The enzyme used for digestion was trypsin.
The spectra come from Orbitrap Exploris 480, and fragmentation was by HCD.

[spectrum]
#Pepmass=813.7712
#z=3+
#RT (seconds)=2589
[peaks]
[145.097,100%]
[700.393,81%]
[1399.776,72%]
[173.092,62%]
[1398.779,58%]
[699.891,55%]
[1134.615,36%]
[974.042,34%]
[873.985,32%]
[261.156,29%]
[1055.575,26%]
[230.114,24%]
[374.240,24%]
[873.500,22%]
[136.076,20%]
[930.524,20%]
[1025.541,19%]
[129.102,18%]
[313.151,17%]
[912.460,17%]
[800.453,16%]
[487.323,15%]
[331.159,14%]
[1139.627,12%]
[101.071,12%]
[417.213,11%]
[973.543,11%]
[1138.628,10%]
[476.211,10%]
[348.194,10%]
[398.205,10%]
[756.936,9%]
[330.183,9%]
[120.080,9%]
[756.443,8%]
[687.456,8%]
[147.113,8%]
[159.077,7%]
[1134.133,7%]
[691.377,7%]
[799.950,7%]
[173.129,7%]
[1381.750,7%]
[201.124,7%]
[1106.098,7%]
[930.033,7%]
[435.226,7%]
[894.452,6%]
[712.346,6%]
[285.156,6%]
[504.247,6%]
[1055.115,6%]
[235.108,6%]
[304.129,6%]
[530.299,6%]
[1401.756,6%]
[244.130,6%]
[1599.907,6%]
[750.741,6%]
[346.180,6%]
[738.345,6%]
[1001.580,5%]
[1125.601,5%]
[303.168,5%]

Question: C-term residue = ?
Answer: K, that is, lysine.

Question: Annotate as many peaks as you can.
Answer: immonium Q = 101.07; immonium F = 120.08; y1-H2O = 129.10; immonium Y = 136.08; a2 = 145.10; y1 = 147.11; internal GT = 159.08; b2 = 173.09; internal SL-CO = 173.13; internal SL = 201.12; b3 = 230.11; internal FS = 235.11; y2-NH3 = 244.13; y2 = 261.16; a4 = 303.17; b4-H2O = 313.15; internal SLF-H2O = 330.18; b4 = 331.16; internal SLF = 348.19; y3 = 374.24; internal PGDK = 398.21; internal SLFS = 435.23; b5-H2O = 476.21; y4 = 487.32; y12-NH3 2+ = 691.38; y12 2+ = 699.89; y12 2+ 13C = 700.39; internal PGDKQW = 712.35; y14 2+ = 799.95; y16 2+ = 930.03; y17 2+ = 973.54; y8 = 1001.58; y20-NH3 2+ = 1125.60; y12-NH3 = 1381.75; y12 = 1398.78; y12 13C = 1399.78

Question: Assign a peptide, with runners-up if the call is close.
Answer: TAGTYSLFSIPGDKQWTVILNK
How sure: 0.99
Alternatives: none in contention

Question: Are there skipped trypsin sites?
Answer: 1, namely after K14.

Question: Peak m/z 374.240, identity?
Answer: The signal at m/z 374.240 corresponds to y3, namely the last 3 residues (LNK), charge 1+.